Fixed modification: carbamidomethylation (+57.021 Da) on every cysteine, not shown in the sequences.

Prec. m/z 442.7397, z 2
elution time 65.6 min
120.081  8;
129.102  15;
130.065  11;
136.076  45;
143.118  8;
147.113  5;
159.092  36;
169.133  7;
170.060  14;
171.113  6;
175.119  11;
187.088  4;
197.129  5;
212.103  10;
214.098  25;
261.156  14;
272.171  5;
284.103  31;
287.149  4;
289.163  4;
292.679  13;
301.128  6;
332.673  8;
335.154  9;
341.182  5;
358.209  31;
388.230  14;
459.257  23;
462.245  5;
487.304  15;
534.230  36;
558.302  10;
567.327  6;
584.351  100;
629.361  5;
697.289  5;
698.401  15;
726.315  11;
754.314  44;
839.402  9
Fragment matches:
ion	m/z
y1 +R	175.119
y2 +N	289.163
y3 +V	388.230
y4 +V	487.304
y5 +P	584.351
y5²⁺	292.679
y6 +N	698.401
b2 +WN	301.128
y5-NH3	567.327
b2-NH3	284.103
int PV-CO	169.133
int PV	197.129
int NP	212.103
imm. W	159.092
Suggested sequence: WNPVVNR (confidence 99%)
Precursor mass error: -1.8 ppm
Explained intensity: 43%
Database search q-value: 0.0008
Protein match: Cytochrome c oxidase subunit 13, mitochondrial (COX13, P32799)
Organism: Saccharomyces cerevisiae
Observed mass: 883.465 Da
Residues whose order the peaks leave open: none

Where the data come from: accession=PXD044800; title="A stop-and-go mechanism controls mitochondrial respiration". In terms of species, the sample is from Saccharomyces cerevisiae. Sample conditions: material: mitochondria. The proteins had been digested by trypsin. MS used: Orbitrap Exploris 480.